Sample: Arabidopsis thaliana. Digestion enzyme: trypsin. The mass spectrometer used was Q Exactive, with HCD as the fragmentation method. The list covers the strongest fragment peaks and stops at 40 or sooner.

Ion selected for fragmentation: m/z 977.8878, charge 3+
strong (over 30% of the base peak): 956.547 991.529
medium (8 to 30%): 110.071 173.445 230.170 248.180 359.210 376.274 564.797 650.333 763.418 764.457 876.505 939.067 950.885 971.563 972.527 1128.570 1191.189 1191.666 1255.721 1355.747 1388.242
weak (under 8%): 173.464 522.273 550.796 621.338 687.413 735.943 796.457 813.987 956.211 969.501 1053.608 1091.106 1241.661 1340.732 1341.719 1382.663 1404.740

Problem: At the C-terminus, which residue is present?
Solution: Lysine, symbol K.

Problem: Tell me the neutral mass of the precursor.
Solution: It is 2930.642 Da, since (m/z − 1.00728) × 3 gives that value.

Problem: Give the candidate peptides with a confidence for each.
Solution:
1. [TMT6plex]-EYQIIDHLVGPTLK[TMT6plex]DEVM[Oxidation]K[TMT6plex] [0.99]

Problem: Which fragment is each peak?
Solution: 956.547 p-CH4SO+++, 991.529 b6, 230.170 whole tag, 564.797 b7++, 650.333 b3, 763.418 b4, 764.457 y10-CH4SO++, 876.505 b5, 1128.570 b7, 110.071 H immonium, 376.274 y1, 359.210 b1, 1091.106 b15++, 796.457 y10++, 621.338 b8++, 522.273 b2, 1340.732 b9, 1241.661 b8

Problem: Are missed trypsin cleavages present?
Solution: It contains 1, located after K14.

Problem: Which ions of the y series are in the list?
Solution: y1 and y10.